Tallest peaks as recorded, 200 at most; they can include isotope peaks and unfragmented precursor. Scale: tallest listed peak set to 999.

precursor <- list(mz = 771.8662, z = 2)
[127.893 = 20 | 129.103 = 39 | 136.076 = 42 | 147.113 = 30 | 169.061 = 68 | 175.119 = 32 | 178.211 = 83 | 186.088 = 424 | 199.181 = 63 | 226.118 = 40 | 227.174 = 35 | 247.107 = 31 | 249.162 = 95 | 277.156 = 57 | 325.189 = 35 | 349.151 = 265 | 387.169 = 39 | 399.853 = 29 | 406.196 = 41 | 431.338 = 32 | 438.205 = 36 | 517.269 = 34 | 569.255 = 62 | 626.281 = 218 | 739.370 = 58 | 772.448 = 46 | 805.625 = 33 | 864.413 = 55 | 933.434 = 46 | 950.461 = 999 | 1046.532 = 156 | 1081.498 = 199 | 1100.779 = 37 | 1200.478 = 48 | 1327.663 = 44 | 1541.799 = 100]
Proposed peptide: GQYLMPNIGYGSN[Deamidated]K (confidence 95%)
Mods: deamidation on N13 | Bond coverage: 9 of 13 | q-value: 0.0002 | Observed mass: 1541.718 Da
Matched peaks: 147.113 is y1, 406.196 is y4, 569.255 is y5, 626.281 is y6, 739.370 is y7, 950.461 is y9, 1081.498 is y10, 186.088 is b2, 349.151 is b3, 129.103 is y1-H2O, 933.434 is y9-NH3, 169.061 is b2-NH3, 249.162 is internal YL-CO, 277.156 is internal YL, 325.189 is internal PNI, 136.076 is Imm-Y

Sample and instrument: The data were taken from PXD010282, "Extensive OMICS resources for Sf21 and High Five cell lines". The study covers Spodoptera frugiperda and Trichoplusia ni. Sample details: strain: High Five; material: cells; extract: tryptic peptides, high pH reversed-phase prefractionated; method: MaxQuant Andromeda peak list, HCD FTMS. Peptides were produced with trypsin as the protease. Where isotope peaks gave a fragment's charge, it was converted to its singly charged m/z.